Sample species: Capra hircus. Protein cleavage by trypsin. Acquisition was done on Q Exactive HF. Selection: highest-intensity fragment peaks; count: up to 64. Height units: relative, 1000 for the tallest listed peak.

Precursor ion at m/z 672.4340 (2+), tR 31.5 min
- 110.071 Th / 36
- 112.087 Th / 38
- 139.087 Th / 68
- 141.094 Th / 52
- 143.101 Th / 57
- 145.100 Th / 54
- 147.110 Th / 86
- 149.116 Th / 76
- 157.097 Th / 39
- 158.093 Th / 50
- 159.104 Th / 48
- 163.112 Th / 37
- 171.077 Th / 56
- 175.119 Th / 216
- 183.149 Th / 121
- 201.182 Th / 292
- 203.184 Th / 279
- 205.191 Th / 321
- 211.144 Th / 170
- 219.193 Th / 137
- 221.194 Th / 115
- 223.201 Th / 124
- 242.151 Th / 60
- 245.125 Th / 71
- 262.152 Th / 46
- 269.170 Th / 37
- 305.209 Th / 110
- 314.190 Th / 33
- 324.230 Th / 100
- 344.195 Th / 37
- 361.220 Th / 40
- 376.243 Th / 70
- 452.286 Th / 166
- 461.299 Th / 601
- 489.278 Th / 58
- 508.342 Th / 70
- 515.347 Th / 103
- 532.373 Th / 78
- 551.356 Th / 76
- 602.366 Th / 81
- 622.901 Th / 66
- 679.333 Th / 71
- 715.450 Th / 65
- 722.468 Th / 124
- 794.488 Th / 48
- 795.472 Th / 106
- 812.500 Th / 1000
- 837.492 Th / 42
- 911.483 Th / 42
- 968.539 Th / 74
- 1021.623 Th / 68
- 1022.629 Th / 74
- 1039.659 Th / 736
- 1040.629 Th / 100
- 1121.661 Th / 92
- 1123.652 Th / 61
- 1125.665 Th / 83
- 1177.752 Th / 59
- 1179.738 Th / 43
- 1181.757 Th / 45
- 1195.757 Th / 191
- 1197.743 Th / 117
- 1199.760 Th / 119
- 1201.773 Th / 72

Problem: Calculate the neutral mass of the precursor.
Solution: Multiplying (m/z − 1.00728) by 2 gives a neutral mass of 1342.853 Da.

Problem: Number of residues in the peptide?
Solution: 9 amino acid residues.

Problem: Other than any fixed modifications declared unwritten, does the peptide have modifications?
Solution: Yes, the peptide carries an iTRAQ 8-plex tag on K2.

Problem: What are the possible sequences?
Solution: VK[iTRAQ8plex]PLLQVSR
Confidence: firm, 99%

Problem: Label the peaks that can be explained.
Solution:
y(7)	812.50
y(1)	175.12
int PLLQ	452.29
y(7)-NH3	795.47
b(2)-NH3	515.35
int PLL	324.23
y(5)	602.37
b(2)	532.37
int PLLQV	551.36
y(2)-NH3	245.13
y(8)++	622.90
y(6)	715.45
y(4)	489.28
y(1)-NH3	158.09
y(7)-H2O	794.49
y(2)	262.15
y(3)	361.22
Imm-R-NH3	112.09
y(3)-NH3	344.20

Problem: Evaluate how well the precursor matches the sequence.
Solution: Referenced to the computed m/z of 672.4374, the error is -5.1 ppm.

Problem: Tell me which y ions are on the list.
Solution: y1, y2, y3, y4, y5, y6, y7 and y8.